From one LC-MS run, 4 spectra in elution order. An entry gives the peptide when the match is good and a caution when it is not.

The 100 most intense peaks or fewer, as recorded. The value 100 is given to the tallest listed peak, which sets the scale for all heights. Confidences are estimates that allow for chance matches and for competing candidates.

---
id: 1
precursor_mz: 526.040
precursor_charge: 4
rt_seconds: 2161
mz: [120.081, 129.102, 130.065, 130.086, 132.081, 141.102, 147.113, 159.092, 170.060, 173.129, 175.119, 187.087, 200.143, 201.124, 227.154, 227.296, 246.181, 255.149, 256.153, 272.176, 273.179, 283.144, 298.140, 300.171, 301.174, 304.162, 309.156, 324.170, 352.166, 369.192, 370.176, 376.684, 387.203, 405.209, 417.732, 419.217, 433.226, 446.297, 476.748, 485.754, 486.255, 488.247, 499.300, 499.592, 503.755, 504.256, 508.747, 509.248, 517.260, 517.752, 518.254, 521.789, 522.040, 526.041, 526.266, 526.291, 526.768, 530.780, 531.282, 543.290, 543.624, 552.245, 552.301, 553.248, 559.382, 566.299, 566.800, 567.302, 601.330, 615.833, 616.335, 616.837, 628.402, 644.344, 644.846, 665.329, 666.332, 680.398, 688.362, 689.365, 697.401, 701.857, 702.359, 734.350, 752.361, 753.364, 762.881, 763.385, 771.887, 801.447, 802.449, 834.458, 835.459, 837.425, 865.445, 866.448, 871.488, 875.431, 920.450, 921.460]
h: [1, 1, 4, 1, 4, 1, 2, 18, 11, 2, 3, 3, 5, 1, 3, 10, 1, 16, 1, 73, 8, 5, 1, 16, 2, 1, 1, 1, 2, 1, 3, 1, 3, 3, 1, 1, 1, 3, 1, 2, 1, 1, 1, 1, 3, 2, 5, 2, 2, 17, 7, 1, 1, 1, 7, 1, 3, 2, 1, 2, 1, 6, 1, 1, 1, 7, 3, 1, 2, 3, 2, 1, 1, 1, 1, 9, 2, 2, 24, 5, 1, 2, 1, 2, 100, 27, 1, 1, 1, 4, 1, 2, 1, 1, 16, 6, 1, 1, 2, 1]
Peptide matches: {"GRVSVPTHPEAVGDAS(-18.01)LTVVK": "speculative"}
Precursor neutral mass: 2100.131 Da
Peak identities:
* 147.113 = y1
* 246.181 = y2
* 173.129 = y3^2+
* 446.297 = y4
* 559.382 = y5
* 628.402 = y6
* 871.488 = y9
* 499.300 = b5
* 697.401 = b7
* 834.458 = b8
* 417.732 = b8^2+
* 530.780 = b10^2+
* 566.299 = b11^2+
* 615.833 = b12^2+
* 644.344 = b13^2+
* 701.857 = b14^2+
* 771.887 = b16^2+
* 129.102 = y1-H2O
* 130.086 = y1-NH3
* 762.881 = b16-H2O^2+
* 521.789 = precursor-NH3^4+
* 526.041 = precursor^4+
* 522.040 = precursor-NH3^4+ iso1
* 526.291 = precursor^4+ iso1
* 531.282 = b10^2+ iso1
* 566.800 = b11^2+ iso1
* 567.302 = b11^2+ iso2
* 616.335 = b12^2+ iso1
* 616.837 = b12^2+ iso2
* 644.846 = b13^2+ iso1
* 702.359 = b14^2+ iso1
* 763.385 = b16-H2O^2+ iso1
* 835.459 = b8 iso1

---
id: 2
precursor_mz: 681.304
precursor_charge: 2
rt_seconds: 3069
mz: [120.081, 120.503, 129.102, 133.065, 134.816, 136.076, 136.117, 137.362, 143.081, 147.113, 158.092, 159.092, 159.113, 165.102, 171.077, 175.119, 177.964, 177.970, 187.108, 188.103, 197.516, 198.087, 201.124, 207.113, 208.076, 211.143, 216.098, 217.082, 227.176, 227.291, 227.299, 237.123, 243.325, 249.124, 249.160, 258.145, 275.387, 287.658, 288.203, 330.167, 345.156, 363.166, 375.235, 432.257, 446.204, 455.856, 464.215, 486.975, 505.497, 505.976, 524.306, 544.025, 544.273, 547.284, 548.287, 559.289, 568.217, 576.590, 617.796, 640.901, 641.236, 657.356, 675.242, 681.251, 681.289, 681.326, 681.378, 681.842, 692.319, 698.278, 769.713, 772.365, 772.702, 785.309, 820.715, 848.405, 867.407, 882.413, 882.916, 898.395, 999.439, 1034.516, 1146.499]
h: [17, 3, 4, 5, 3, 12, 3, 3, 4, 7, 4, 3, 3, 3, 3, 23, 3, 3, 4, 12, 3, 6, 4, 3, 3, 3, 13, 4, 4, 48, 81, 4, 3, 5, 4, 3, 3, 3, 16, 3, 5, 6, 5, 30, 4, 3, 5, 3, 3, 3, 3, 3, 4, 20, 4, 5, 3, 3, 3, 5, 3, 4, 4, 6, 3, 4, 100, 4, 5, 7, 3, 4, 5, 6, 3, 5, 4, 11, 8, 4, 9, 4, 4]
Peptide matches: {"NTFTLSC(+47.98)DGSLR": "good"}
Bond coverage: 10 of 11
Precursor neutral mass: 1360.593 Da
Peak identities:
* 175.119 = y1
* 288.203 = y2
* 375.235 = y3
* 432.257 = y4
* 547.284 = y5
* 698.278 = y6
* 785.309 = y7
* 898.395 = y8
* 999.439 = y9
* 216.098 = b2
* 363.166 = b3
* 464.215 = b4
* 158.092 = y1-NH3
* 198.087 = b2-H2O
* 345.156 = b3-H2O
* 446.204 = b4-H2O
* 559.289 = b5-H2O
* 188.103 = a2
* 258.145 = internal-GSL
* 120.081 = F immonium
* 548.287 = y5 iso1

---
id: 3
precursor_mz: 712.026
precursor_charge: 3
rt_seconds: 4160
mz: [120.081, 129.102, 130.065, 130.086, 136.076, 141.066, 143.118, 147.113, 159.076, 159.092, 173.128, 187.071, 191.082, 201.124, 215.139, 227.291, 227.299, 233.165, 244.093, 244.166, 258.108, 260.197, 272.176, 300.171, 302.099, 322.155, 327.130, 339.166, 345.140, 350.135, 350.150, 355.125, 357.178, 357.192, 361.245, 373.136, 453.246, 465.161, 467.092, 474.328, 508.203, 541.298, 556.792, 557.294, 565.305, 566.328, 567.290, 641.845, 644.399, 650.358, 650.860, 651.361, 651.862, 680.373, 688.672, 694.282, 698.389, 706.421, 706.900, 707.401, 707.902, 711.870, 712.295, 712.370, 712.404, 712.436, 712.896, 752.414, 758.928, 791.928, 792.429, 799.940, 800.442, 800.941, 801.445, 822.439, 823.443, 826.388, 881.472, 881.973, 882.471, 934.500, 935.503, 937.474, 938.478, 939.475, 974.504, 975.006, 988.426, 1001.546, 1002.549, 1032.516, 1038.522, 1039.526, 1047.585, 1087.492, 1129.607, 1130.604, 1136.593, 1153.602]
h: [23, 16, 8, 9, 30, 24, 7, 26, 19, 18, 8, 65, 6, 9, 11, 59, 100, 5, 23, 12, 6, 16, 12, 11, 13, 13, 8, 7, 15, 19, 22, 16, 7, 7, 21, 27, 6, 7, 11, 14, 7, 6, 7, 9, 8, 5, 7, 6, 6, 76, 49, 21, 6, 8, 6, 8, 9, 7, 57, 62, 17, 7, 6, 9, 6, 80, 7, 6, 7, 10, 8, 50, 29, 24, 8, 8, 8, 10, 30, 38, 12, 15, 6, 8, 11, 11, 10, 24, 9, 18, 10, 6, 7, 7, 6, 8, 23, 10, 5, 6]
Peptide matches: {"ADGEYWLGLQNM(+31.99)HLLTLK": "good"}
Bond coverage: 12 of 17
Precursor neutral mass: 2133.056 Da
Peak identities:
* 147.113 = y1
* 260.197 = y2
* 361.245 = y3
* 474.328 = y4
* 1001.546 = y8
* 1129.607 = y9
* 565.305 = y9^2+
* 650.358 = y11^2+
* 706.900 = y12^2+
* 799.940 = y13^2+
* 881.472 = y14^2+
* 974.504 = y16^2+
* 187.071 = b2
* 244.093 = b3
* 373.136 = b4
* 129.102 = y1-H2O
* 130.086 = y1-NH3
* 556.792 = y9-NH3^2+
* 641.845 = y11-NH3^2+
* 698.389 = y12-NH3^2+
* 937.474 = y15-NH3^2+
* 355.125 = b4-H2O
* 159.076 = a2
* 345.140 = a4
* 215.139 = internal-LT
* 272.176 = internal-WL-CO
* 300.171 = internal-WL
* 302.099 = internal-DGE
* 322.155 = internal-YW-CO
* 350.135 = internal-GEY
* 350.150 = internal-YW
* 357.192 = internal-WLG
* 465.161 = internal-DGEY
* 136.076 = Y immonium
* 159.092 = W immonium
* 557.294 = y9-NH3^2+ iso1
* 650.860 = y11^2+ iso1
* 651.361 = y11^2+ iso2
* 651.862 = y11^2+ iso3
* 707.401 = y12^2+ iso1
* 707.902 = y12^2+ iso2
* 800.442 = y13^2+ iso1
* 800.941 = y13^2+ iso2
* 801.445 = y13^2+ iso3
* 881.973 = y14^2+ iso1
* 882.471 = y14^2+ iso2
* 1002.549 = y8 iso1
* 1130.604 = y9 iso1

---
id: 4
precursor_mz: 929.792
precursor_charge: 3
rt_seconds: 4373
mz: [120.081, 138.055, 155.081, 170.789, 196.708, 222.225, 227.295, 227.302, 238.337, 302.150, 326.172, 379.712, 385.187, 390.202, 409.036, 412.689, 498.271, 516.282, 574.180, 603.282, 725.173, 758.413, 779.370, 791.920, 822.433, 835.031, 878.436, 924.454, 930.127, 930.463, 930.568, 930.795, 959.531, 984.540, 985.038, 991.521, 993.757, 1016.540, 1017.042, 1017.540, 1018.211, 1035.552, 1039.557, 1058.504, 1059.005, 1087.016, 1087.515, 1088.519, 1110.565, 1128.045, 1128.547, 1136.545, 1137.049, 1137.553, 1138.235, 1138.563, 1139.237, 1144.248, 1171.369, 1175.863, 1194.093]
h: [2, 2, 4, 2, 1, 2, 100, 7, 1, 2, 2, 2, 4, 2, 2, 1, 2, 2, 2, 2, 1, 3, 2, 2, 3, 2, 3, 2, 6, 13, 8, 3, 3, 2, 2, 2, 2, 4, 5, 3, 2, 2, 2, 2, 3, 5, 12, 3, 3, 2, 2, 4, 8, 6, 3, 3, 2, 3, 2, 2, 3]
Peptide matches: {"TNAITLGSAQAGQEPGPGEKRAC(+57.02)C(+57.02)ISL as its M+1 isotope": "tentative"}
Precursor neutral mass: 2786.354 Da (M+1 peak)
Peak identities:
* 1136.545 = y9
* 1058.504 = y20^2+
* 1087.016 = y21^2+
* 1194.093 = y23^2+
* 758.413 = b8
* 1059.005 = y20^2+ iso1
* 1087.515 = y21^2+ iso1
* 1137.553 = y9 iso1
* 1138.563 = y9 iso2

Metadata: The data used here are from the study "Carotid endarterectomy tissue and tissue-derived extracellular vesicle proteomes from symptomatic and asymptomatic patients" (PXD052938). Organism(s): Homo sapiens. Protein digestion was performed with trypsin. Note that the data were acquired on Orbitrap Exploris 480 with HCD fragmentation.